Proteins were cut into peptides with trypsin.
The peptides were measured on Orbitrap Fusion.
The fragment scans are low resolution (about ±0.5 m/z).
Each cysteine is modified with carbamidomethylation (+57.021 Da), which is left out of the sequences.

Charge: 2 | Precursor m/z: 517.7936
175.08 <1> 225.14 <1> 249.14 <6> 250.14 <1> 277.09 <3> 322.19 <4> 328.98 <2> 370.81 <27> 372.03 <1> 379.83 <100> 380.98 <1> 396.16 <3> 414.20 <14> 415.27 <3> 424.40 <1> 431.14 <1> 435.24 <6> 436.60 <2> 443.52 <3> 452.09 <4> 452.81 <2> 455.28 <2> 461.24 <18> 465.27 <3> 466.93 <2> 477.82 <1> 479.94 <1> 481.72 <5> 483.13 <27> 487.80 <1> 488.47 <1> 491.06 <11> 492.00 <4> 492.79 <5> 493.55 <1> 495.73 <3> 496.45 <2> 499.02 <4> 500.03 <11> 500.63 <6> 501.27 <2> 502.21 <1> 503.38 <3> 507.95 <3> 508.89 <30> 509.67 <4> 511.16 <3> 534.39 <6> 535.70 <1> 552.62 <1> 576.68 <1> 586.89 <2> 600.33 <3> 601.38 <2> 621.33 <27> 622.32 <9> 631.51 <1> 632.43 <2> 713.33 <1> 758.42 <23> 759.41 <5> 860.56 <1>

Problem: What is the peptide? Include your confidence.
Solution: IYHSVLFR
P(correct): 99%

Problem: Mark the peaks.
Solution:
  249.14 a2+
  277.09 b2+
  322.19 y2+
  370.81 y6-H2O++
  379.83 y6++
  396.16 b3-H2O+
  414.20 b3+
  415.27 b3+ 13C
  435.24 y3+
  461.24 y7++
  483.13 b4-H2O+
  501.27 b4+
  508.89 precursor-H2O++
  534.39 y4+
  600.33 b5+
  621.33 y5+
  622.32 y5+ 13C
  758.42 y6+
  759.41 y6+ 13C

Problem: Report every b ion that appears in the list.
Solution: b2, b3, b4 and b5.